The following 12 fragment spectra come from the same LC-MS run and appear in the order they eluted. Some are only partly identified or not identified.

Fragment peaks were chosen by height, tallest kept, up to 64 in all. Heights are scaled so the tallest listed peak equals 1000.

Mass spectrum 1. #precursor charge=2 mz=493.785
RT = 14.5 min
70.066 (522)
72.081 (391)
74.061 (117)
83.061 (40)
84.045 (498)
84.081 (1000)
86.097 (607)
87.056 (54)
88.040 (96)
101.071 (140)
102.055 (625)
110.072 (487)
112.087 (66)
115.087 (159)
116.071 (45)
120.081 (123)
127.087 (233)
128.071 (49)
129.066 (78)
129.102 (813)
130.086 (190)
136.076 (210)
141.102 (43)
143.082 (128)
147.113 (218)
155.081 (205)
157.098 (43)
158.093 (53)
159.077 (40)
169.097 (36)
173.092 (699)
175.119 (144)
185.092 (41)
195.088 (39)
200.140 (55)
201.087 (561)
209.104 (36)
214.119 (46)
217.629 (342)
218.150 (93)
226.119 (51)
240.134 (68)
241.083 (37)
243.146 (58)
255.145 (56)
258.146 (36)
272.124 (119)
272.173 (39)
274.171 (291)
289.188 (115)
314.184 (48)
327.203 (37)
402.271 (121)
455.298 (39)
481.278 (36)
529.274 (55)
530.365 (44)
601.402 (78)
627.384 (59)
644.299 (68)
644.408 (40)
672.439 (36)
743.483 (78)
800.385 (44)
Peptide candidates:
#1 AEAAAK[Carbamyl]LAAK: 90%
Monoisotopic mass: 985.5556 Da | Matched intensity: 54% | Backbone bonds with an ion: 7 of 9 | Order taken from the database: A1-E2, A5-K6
Assignments:
84.08: Imm-K-NH3
129.10: y1-H2O
173.09: a2
102.06: Imm-E
86.10: Imm-L/I
201.09: b2
84.05: Imm-E-H2O
147.11: y1
130.09: y1-NH3
402.27: y4
272.12: b3
289.19: y3
218.15: y2
627.38: y6-NH3
200.14: y2-H2O
314.18: int(AAK[Carbamyl])
214.12: int(AAA)
644.41: y6

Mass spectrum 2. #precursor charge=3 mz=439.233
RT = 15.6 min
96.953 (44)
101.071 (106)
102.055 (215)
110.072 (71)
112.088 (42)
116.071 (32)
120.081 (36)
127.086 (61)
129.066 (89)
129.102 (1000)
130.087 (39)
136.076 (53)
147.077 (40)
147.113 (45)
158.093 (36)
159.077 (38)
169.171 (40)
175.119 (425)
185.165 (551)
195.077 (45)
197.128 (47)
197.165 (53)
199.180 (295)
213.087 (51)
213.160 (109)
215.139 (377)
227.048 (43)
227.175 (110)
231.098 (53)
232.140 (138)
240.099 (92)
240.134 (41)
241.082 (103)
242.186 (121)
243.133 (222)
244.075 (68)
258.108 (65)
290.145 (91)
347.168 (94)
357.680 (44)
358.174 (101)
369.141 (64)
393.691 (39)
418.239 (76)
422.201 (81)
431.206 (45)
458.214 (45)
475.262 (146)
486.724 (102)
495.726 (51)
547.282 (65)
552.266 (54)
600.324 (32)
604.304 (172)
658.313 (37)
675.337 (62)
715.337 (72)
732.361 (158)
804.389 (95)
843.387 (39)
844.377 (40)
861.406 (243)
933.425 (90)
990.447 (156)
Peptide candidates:
#1 VLLEEQEK[Carbamidomethyl]DR: 55%
#2 VLLEEQEKD[Carbamidomethyl]R: 15%
Localization is not certain.
Assignments, taking the likeliest candidate:
185.17: a2
175.12: y1
861.41: y6
102.06: Imm-E
604.30: y4
732.36: y5
990.45: y7
475.26: y3
213.16: b2
101.07: Imm-Q
486.72: y7-H2O^2+
358.17: y5-NH3^2+
290.15: y2
422.20: y6-H2O^2+
715.34: y5-NH3
552.27: y8^2+
495.73: y7^2+
431.21: y6^2+
357.68: y5-H2O^2+
112.09: Imm-R-NH3
844.38: y6-NH3
843.39: y6-H2O
158.09: y1-NH3

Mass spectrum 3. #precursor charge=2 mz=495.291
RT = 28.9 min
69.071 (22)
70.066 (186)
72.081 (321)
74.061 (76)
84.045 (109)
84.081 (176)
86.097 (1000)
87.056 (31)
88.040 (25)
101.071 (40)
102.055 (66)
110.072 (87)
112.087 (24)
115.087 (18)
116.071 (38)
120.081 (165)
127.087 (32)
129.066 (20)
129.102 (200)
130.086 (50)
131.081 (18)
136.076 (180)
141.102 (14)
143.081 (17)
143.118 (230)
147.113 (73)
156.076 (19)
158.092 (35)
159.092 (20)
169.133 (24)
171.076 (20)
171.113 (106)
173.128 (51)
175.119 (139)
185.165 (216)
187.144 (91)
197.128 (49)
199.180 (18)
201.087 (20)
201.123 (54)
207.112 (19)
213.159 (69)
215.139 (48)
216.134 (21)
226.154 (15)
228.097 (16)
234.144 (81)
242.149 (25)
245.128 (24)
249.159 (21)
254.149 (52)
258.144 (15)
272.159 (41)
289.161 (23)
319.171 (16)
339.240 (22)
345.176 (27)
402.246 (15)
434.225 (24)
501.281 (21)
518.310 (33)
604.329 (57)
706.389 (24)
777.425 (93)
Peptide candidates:
#1 GLTIGLAESK with an M+1 precursor: 85%
Monoisotopic mass: 987.5601 Da | Matched intensity: 49% | Backbone bonds with an ion: 6 of 9 | Order taken from the database: G1-L2, G5-L6, A7-E8
Assignments:
86.10: Imm-L/I
143.12: a2
129.10: y1-H2O
84.08: Imm-K-NH3
84.05: Imm-E-H2O
171.11: b2
234.14: y2
74.06: Imm-T
147.11: y1
102.06: Imm-E
604.33: y6
254.15: b3-H2O
130.09: y1-NH3
272.16: b3
345.18: y3-H2O
242.15: int(GLA)
434.23: y4
216.13: y2-H2O

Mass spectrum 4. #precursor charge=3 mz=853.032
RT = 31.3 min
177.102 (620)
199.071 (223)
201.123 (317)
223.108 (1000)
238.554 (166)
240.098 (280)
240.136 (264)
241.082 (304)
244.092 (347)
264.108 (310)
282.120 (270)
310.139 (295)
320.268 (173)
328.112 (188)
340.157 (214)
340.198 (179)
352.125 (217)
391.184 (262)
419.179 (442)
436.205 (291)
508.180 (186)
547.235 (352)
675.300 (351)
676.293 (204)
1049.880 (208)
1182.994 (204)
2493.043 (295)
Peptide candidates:
#1 SGHHQQQEESEEQNEGNSVLSGF: 90%
Monoisotopic mass: 2556.0749 Da | Matched intensity: 40% | Backbone bonds with an ion: 6 of 22 | Order taken from the database: S1-H3, Q7-L20, G22-F23
Assignments:
223.11: y2
419.18: b4
547.24: b5
675.30: b6
264.11: b3-H2O
310.14: y3
282.12: b3
391.18: a4

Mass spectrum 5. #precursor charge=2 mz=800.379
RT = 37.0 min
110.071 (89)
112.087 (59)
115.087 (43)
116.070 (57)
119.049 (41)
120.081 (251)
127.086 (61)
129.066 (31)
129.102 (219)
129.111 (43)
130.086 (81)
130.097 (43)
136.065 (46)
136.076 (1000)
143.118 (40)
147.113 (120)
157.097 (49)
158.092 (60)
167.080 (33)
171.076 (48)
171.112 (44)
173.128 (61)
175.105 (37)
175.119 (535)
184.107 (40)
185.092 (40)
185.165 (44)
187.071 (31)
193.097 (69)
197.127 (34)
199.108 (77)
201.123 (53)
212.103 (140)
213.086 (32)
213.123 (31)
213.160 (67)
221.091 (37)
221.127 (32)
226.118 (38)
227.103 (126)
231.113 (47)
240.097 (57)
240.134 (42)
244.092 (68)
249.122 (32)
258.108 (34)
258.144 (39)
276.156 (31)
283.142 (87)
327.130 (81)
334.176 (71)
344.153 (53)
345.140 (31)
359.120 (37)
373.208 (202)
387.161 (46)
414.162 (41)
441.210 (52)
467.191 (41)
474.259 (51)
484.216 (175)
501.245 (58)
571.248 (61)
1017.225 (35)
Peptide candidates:
#1 LGYFTVDQDSTPEK: 75%
Assignments:
136.08: Imm-Y
120.08: Imm-F
129.10: y1-H2O
373.21: y3
147.11: y1
130.09: y1-NH3
334.18: b3
474.26: y4
171.11: b2
143.12: a2
258.14: y2-H2O
359.12: int(DQD)
276.16: y2

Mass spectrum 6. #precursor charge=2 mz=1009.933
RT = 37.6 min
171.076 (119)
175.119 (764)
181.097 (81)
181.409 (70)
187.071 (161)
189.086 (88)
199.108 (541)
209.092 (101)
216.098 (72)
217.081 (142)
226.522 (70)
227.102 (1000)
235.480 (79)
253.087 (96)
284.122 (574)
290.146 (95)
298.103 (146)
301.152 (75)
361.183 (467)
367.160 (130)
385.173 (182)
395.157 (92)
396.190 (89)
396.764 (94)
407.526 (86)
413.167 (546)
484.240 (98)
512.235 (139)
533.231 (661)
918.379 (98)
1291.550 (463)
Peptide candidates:
#1 SEPEGEVPEFGAAADGDADR: 90%
Monoisotopic mass: 2017.8501 Da | Matched intensity: 53% | Backbone bonds with an ion: 6 of 19 | Order taken from the database: S1-E2, P3-V7, P8-D15, G16-D17
Assignments:
175.12: y1
533.23: y5
284.12: int(PEG)
413.17: int(EPEG)
361.18: y3
1291.55: y13
217.08: b2
512.24: int(PEGEV)
290.15: y2
189.09: a2

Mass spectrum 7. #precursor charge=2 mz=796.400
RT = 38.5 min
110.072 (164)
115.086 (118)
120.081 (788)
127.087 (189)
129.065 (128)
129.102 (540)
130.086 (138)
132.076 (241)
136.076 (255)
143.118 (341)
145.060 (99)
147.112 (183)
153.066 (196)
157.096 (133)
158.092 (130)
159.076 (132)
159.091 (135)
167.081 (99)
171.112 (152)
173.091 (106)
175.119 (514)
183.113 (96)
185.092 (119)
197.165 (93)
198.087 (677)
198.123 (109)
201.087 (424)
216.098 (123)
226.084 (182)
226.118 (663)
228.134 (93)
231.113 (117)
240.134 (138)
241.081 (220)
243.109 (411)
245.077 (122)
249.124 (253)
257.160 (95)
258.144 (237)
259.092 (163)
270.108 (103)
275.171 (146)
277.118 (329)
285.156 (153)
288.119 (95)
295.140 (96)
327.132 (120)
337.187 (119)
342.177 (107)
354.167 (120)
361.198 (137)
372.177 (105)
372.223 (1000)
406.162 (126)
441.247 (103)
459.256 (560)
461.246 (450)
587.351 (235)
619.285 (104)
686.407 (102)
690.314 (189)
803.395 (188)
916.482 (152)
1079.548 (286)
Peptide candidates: no confident match

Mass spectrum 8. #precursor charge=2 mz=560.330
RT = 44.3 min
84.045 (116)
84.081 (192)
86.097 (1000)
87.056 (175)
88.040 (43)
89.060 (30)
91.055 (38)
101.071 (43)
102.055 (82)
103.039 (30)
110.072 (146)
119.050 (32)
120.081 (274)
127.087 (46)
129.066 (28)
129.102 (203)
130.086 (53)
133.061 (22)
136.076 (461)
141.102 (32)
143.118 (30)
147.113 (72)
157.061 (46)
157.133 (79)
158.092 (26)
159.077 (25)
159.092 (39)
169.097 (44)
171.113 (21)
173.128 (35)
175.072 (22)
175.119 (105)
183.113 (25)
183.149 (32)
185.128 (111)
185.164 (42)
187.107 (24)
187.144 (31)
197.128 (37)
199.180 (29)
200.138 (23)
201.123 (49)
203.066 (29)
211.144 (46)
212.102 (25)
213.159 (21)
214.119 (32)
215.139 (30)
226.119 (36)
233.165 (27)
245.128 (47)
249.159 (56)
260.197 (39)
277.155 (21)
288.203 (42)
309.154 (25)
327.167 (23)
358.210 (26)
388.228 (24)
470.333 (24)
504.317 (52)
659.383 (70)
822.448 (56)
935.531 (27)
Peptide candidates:
#1 LALYSALGGVR: 60%
#2 SLLFRNELK: 5%
Another sequence also explains some of the peaks.
Assignments, taking the likeliest candidate:
86.10: Imm-L/I
136.08: Imm-Y
185.13: b2
175.12: y1
157.13: a2
659.38: y7
249.16: int(LY-CO)
822.45: y8
214.12: int(GGV)
143.12: int(LG-CO)
935.53: y9
158.09: y1-NH3
159.08: int(SA)
388.23: y4
171.11: int(LG)
277.16: int(LY)

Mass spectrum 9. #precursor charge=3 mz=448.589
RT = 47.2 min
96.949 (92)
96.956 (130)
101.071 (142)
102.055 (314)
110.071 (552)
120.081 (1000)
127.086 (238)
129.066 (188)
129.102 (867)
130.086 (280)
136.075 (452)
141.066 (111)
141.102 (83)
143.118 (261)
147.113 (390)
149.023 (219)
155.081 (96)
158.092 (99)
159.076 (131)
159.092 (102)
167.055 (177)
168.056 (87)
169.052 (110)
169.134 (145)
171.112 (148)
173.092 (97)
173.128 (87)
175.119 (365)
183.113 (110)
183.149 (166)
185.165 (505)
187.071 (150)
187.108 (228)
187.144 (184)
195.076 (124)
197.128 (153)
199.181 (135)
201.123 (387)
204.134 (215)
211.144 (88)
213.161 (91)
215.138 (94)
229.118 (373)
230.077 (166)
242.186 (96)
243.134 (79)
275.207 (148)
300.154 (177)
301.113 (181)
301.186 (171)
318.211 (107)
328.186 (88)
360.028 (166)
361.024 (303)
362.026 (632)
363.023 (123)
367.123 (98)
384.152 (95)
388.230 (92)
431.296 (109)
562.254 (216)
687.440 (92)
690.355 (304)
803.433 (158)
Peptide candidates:
#1 AGGDVTLGELLK[Carbamyl]K: 40%
Assignments:
129.10: y1-H2O
147.11: y1
102.06: Imm-E
130.09: y1-NH3
129.07: b2
301.11: b4
301.19: y2-NH3
101.07: a2
431.30: y3
318.21: y2
158.09: a3

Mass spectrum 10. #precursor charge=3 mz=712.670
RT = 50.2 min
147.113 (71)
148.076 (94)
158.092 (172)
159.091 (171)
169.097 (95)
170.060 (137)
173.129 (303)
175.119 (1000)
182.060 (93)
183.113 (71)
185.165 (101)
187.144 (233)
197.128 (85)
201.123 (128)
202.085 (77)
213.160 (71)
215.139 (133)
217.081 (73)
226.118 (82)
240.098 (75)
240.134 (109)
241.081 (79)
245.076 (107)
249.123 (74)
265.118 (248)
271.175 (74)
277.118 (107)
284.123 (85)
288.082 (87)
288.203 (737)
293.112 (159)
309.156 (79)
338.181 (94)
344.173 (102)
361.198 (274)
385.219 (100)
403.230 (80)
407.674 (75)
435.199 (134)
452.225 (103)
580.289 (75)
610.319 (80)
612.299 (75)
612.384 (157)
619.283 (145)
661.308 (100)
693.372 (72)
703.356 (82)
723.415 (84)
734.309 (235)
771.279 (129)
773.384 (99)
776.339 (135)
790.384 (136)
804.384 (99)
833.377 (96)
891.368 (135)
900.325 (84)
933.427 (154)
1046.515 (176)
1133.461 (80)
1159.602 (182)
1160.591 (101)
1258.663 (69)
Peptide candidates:
#1 LPAGTTSYLVNQDDEEDLR: 85%
Monoisotopic mass: 2135.0019 Da | Matched intensity: 32% | Backbone bonds with an ion: 7 of 18 | Order taken from the database: L1-V10, N11-Q12
Assignments:
175.12: y1
288.20: y2
158.09: y1-NH3
776.34: y6
891.37: y7
385.22: y3-H2O
661.31: y5
773.38: b8-H2O
226.12: int(PAG)
403.23: y3
610.32: b7-H2O
1133.46: y9
271.18: y2-NH3

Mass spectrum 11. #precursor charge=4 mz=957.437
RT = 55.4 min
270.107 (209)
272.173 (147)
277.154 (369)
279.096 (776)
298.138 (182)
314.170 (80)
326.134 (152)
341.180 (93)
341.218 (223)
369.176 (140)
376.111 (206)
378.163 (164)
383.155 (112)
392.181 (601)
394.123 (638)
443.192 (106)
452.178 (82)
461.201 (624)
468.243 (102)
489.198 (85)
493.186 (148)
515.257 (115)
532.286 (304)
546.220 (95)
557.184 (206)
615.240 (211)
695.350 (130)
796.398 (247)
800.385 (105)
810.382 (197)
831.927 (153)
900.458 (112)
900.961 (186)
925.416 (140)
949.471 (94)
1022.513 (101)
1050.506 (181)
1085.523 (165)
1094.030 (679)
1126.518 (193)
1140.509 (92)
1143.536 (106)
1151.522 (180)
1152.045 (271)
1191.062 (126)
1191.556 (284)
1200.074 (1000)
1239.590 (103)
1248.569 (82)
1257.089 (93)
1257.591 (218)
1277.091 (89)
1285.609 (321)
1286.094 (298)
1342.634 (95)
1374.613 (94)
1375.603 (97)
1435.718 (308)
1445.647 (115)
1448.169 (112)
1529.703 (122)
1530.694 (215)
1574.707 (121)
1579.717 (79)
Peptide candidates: none found

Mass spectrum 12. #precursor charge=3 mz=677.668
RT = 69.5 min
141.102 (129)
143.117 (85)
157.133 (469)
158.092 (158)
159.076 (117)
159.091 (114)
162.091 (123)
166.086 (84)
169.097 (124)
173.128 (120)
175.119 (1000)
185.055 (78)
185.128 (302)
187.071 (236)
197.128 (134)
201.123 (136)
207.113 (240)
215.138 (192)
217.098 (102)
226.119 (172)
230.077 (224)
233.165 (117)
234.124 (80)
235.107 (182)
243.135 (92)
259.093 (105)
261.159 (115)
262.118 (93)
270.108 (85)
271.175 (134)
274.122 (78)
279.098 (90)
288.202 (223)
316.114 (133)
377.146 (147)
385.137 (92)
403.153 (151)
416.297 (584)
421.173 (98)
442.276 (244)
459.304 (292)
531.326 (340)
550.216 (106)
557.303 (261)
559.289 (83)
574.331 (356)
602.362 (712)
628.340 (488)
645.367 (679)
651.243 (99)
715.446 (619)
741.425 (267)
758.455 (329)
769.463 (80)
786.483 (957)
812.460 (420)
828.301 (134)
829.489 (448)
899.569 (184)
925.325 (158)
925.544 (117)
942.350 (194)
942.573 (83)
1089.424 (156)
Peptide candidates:
#1 FSGEEYDNFLALADK[Carbamyl]LR: 90%
Monoisotopic mass: 2029.9745 Da | Matched intensity: 62% | Backbone bonds with an ion: 13 of 16 | Order taken from the database: F1-S2, G3-E4, Y6-D7
Assignments:
175.12: y1
645.37: y5
628.34: y5-NH3
157.13: int(LA-CO)
829.49: y7
812.46: y7-NH3
574.33: y4
758.46: y6
185.13: int(LA)
459.30: y3
741.43: y6-NH3
557.30: y4-NH3
442.28: y3-NH3
207.11: a2
187.07: int(GE)
230.08: int(DN)
288.20: y2
942.35: b8
235.11: b2
158.09: y1-NH3
925.33: b8-NH3
1089.42: b9
377.15: int(DNF)
271.18: y2-NH3
828.30: b7
316.11: int(GEE)
159.08: int(GE-CO)
925.54: y8-NH3
233.17: int(FL-CO)
261.16: int(FL)
550.22: b5
259.09: int(EE)
217.10: b2-H2O
421.17: b4
262.12: int(NF)
279.10: int(YD)
942.57: y8
234.12: int(NF-CO)
274.12: b3-H2O

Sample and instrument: Protease: trypsin. The peptide ions were fragmented by HCD.